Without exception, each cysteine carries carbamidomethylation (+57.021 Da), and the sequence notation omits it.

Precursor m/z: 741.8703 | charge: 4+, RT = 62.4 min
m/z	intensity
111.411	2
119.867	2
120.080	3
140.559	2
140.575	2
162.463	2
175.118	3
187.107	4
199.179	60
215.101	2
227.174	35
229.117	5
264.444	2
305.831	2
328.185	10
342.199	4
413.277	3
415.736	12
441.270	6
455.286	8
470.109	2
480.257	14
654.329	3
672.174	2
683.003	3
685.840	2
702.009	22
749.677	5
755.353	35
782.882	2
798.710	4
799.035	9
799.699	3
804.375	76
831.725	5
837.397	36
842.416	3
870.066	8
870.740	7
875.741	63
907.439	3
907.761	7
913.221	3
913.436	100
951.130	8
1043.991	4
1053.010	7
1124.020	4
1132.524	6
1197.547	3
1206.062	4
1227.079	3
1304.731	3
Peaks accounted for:
y(1)	175.118
y(6) 2+	415.736
y(7) 2+	480.257
y(16) 3+	683.003
y(17) 3+	702.009
y(18) 2+	1132.524
y(18) 3+	755.353
y(19) 2+	1206.062
y(19) 3+	804.375
y(20) 3+	837.397
y(21) 3+	875.741
y(22) 3+	913.436
y(23) 3+	951.130
b(2)	227.174
b(4)	455.286
y(13)-NH3 2+	842.416
y(17)-NH3 2+	1043.991
y(18)-NH3 2+	1124.020
y(19)-NH3 2+	1197.547
a(2)	199.179
internal-DV-CO	187.107
internal-DV	215.101
internal-LD	229.117
internal-LDV	328.185
internal-ILDV	441.270
immonium F	120.080
Assignment: LILDVFCGSQMHFVRSDELREAWR - 0.90
Source protein: Glucose-6-phosphate 1-dehydrogenase (G6PD, P11413)
Location: 440-463

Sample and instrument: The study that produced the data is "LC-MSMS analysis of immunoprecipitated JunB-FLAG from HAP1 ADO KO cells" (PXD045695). The analysed material came from Homo sapiens. Sample conditions: strain: HAP1; material: cells; genotype: ADO knockout, transfected with JUNB-FLAG plasmid; health: chronic myelogenous leukemia derived cell line; treatment: non-targeting control siRNA; dose: 25 nM siRNA; medium: IMDM; extract: JUNB-FLAG immunoprecipitation (Flag-Trap), Arg-C digest. Which instrument and fragmentation? Orbitrap Eclipse and HCD.